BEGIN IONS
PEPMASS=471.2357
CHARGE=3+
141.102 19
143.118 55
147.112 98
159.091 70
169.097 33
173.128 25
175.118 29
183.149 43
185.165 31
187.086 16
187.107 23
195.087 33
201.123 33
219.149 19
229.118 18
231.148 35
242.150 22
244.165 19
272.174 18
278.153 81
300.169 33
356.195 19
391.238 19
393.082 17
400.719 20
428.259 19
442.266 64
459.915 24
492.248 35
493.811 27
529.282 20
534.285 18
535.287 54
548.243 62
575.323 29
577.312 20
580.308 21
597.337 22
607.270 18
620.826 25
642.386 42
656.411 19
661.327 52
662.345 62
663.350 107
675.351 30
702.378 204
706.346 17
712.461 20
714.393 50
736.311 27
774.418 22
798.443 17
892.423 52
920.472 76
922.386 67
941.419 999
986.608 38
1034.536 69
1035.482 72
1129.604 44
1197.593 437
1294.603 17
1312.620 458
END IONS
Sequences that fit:
  VDYK(me)ADEWLMK (prob. 80%)
  VD(me)YKADEWLMK (prob. 10%)
Too few site-determining ions to place the modification firmly.
Precursor neutral mass: 1410.685 Da
Fragment annotation (first sequence): 147.112 = y1, 278.153 = y2, 391.238 = y3, 577.312 = y4, 892.423 = y7, 1034.536 = y8, 1197.593 = y9, 1312.620 = y10, 706.346 = b6, 1294.603 = y10-H2O, 187.107 = a2, 492.248 = DYK(me)A internal, 159.091 = imm. W

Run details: Taxonomy: Homo sapiens. The sample: material: kidney glomeruli (laser-microdissected, FFPE biopsy); clinical group: membranous nephropathy. Digest: trypsin. The experiment used Q Exactive as its mass spectrometer.